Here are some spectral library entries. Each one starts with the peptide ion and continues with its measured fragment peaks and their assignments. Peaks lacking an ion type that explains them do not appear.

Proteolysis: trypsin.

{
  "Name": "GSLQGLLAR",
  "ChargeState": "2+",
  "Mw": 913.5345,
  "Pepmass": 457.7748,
  "peaks": [[84.045, 8, "Q-NH3 immonium"], [86.097, 100, "L/I immonium"], [101.072, 6, "Q immonium"], [117.066, 2, "a2"], [143.118, 6, "internal GL-CO"], [145.061, 3, "b2"], [171.113, 2, "internal GL"], [173.129, 5, "internal SL-CO"], [175.119, 12, "y1"], [201.124, 2, "internal SL"], [229.130, 2, "y2-NH3"], [240.135, 15, "b3-H2O"], [242.150, 8, "internal LQ"], [246.157, 9, "y2"], [258.145, 2, "b3"], [299.172, 2, "internal LQG"], [359.241, 10, "y3"], [368.193, 2, "b4-H2O"], [472.325, 5, "y4"], [529.347, 46, "y5"], [640.381, 5, "y6-NH3"], [657.405, 10, "y6"]]
}
Match confidence: 0.99

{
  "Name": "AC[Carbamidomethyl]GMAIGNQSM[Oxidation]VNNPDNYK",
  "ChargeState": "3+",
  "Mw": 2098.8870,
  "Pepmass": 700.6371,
  "peaks": [[147.113, 6, "y1"], [172.072, 5, "internal GN"], [204.081, 11, "a2"], [213.087, 9, "internal PD"], [232.075, 24, "b2"], [260.106, 14, "internal GMA"], [289.097, 36, "b3"], [300.132, 6, "internal GNQ"], [310.178, 21, "y2"], [327.131, 10, "internal NPD"], [349.100, 13, "internal C[Carbamidomethyl]GM"], [407.188, 5, "y3-NH3"], [420.136, 20, "b4"], [424.220, 26, "y3"], [462.199, 4, "internal QSM[Oxidation]V"], [490.193, 11, "internal PDNY"], [491.176, 30, "b5"], [539.251, 9, "y4"], [576.261, 13, "a6"], [604.258, 27, "b6"], [618.290, 6, "y5-H2O"], [619.275, 14, "y5-NH3"], [636.298, 100, "y5"], [750.341, 35, "y6"], [847.358, 9, "y7-NH3"], [864.383, 57, "y7"], [963.451, 37, "y8"], [1110.483, 12, "y9"], [1133.521, 4, "y10-CH4SO"], [1197.520, 19, "y10"]]
}
Match confidence: 0.98

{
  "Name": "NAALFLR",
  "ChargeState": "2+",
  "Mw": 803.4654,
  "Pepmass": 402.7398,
  "peaks": [[86.097, 100, "L/I immonium"], [87.056, 3, "a1"], [115.087, 13, "internal AA-CO"], [120.081, 22, "F immonium"], [143.082, 5, "internal AA"], [158.093, 9, "a2"], [175.119, 3, "y1"], [186.088, 3, "b2"], [233.165, 11, "internal LF-CO"], [257.126, 1, "b3"], [261.161, 4, "internal LF"], [288.204, 2, "y2"], [435.271, 4, "y3"]]
}
Match confidence: 0.90